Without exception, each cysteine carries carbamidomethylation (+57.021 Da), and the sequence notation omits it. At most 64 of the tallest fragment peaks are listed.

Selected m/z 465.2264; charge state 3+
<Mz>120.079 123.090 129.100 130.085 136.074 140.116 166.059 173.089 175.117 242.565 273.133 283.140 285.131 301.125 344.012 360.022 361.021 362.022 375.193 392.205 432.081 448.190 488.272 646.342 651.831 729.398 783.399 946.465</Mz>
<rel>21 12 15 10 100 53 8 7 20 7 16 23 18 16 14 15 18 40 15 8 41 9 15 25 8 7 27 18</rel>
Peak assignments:
y1 175.117
y3 375.193
y4 488.272
y6 646.342
y7 783.399
y7 2+ 392.205
y8 946.465
b3 448.190
a2 283.140
internal-HY-CO 273.133
internal-FH 285.131
internal-HY 301.125
imm F 120.079
imm Y 136.074
Likeliest peptide: YFHYHGTIAER, 99%
Monoisotopic mass: 1392.6575 Da; Mass error: -0.1 ppm; Share of listed intensity explained: 57%; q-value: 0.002; Neutral mass: 1392.657 Da; Order not fixed by the main ion series: Y1-H3, G6-T7, A9-E10

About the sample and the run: Sample conditions: organism: Nicotiana benthamiana. Proteolytic enzyme: trypsin. Acquired on Orbitrap Exploris 480 with HCD.